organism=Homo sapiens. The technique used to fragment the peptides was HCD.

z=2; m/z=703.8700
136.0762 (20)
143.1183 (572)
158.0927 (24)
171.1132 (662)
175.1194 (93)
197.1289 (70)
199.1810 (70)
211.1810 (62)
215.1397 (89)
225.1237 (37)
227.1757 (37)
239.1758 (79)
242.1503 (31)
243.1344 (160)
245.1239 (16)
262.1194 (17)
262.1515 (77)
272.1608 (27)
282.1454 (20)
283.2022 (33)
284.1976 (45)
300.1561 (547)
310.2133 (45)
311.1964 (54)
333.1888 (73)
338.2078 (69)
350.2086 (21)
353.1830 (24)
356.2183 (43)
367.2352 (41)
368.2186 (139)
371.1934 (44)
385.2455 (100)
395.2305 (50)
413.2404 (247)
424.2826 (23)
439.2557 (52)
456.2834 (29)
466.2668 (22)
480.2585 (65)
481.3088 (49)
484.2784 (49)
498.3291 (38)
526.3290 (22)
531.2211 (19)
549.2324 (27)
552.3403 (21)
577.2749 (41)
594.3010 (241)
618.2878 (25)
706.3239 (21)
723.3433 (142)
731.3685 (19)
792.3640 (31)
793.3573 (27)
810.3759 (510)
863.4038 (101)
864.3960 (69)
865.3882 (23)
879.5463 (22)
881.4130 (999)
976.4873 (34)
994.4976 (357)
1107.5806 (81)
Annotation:
175.1194  y1 +R
262.1515  y2 +S
333.1888  y3 +A
480.2585  y4 +F
594.3010  y5 +N
723.3433  y6 +E
810.3759  y7 +S
881.4130  y8 +A
994.4976  y9 +I
1107.5806  y10 +L
171.1132  b2 +GL
300.1561  b3 +E
413.2404  b4 +L
526.3290  b5 +I
158.0927  y1-NH3
245.1239  y2-NH3
577.2749  y5-NH3
706.3239  y6-NH3
792.3640  y7-H2O
863.4038  y8-H2O
976.4873  y9-H2O
282.1454  b3-H2O
395.2305  b4-H2O
143.1183  a2
272.1608  a3
385.2455  a4
498.3291  a5
199.1810  int. LI-CO
215.1397  int. LE-CO
225.1237  int. LE-H2O
227.1757  int. LI
243.1344  int. LE
262.1194  int. NF
338.2078  int. LEL-H2O
356.2183  int. LEL
Top candidate: GLELIASENFASR
Match probability: 99%
Modified residues: none | Molecular formula: C61H99N17O21 | Monoisotopic mass: 1405.7201 Da | Share of listed intensity explained: 83% | Backbone bonds with an ion: 11 of 12 | Taxon: Homo sapiens | Stretches of unproven order: G1-L2